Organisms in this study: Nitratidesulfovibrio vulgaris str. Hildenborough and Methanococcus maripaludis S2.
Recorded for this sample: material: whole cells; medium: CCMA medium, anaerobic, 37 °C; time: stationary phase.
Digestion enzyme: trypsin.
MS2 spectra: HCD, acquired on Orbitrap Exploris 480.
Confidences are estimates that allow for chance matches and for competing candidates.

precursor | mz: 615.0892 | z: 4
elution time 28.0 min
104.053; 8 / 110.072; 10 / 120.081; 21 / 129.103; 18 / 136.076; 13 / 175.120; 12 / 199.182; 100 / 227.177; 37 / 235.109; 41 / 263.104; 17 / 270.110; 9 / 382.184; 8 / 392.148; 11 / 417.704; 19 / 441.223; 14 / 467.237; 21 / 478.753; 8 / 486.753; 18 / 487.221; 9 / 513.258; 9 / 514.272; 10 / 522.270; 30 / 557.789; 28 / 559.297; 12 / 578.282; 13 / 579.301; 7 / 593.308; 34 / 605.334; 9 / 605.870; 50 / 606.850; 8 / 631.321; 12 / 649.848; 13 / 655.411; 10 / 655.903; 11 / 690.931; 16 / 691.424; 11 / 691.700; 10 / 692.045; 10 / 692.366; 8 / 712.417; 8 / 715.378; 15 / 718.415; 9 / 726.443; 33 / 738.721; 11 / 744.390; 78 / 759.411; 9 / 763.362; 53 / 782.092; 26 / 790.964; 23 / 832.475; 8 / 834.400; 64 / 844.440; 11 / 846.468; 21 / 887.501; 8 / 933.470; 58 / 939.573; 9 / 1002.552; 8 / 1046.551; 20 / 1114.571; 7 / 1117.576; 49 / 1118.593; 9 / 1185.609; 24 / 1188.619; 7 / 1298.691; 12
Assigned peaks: 175.12 (y1 +R) | 441.22 (y3 +HE) | 578.28 (y4 +H) | 763.36 (y6 +GQ) | 382.18 (y6^2) | 834.40 (y7 +A) | 417.70 (y7^2) | 933.47 (y8 +V) | 467.24 (y8^2) | 1046.55 (y9 +I) | 559.30 (y10^2 +A) | 1188.62 (y11 +A) | 691.70 (y19^3) | 715.38 (y20^3 +A) | 744.39 (y21^3 +S) | 782.09 (y22^3 +L) | 227.18 (b2 +IL) | 939.57 (b9) | 199.18 (a2) | 104.05 (M immonium) | 110.07 (H immonium)
Peptide: ILSASTRPIMQAAAIVAGQHHER
How sure: almost certain, 99%
Elemental formula: C105H177N35O31S
Calculated monoisotopic mass: 2456.3070 Da
Precursor mass error: +8.4 ppm
Intensity explained: 46%
Bonds covered: 14 of 22
Source protein: Response regulator (DVU_0722, Q72E57)
Taxon: Nitratidesulfovibrio vulgaris
Neutral mass: 2456.328 Da